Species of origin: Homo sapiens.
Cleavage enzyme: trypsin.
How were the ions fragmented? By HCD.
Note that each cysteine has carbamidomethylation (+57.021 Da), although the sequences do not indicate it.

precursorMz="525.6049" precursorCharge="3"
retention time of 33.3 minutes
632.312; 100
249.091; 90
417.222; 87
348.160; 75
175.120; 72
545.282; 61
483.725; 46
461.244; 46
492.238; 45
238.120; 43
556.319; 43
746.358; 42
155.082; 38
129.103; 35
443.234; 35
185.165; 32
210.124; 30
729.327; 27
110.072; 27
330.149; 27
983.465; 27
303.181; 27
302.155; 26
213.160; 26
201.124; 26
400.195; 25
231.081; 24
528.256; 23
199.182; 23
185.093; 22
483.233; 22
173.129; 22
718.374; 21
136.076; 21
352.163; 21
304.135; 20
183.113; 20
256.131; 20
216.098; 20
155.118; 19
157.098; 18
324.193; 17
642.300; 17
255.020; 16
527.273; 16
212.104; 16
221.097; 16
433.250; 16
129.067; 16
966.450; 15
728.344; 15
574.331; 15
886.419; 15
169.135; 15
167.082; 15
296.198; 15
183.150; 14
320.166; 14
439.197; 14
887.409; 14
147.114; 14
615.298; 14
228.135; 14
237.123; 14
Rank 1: M[Oxidation]TVILPGTNSQNQR - 99%
Modified residues: oxidation on M1 | Formula: C64H111N21O23S | Calculated monoisotopic mass: 1573.7882 Da | Precursor error: +2.9 ppm | Intensity explained: 69% | Backbone bonds with an ion: 10 of 13 | From protein: Tubby-related protein 2 (TULP2, O00295) | Location: 405-418 | Taxon: Homo sapiens | Measured neutral mass: 1573.793 Da | Order taken from the database: M1-T2, P6-T8
Identified fragments: 155.082: int PG, 173.129: int TV-CO, 175.120: y1, 183.113: int TV-H2O, 185.093: b2-CH4SO, 185.165: int VI-CO, 201.124: int TV, 213.160: int VI, 216.098: int TN, 221.097: a2, 231.081: b2-H2O, 238.120: int PGT-H2O, 249.091: b2, 256.131: int PGT, 303.181: y2, 320.166: a3, 330.149: b3-H2O, 348.160: b3, 400.195: y3-NH3, 417.222: y3, 433.250: a4, 443.234: b4-H2O, 461.244: b4, 492.238: y9-H2O^2, 527.273: y4-H2O, 528.256: y4-NH3, 545.282: y4, 556.319: b5-H2O, 574.331: b5, 632.312: y5, 728.344: y6-H2O, 729.327: y6-NH3, 746.358: y6, 886.419: y8-H2O, 983.465: y9-H2O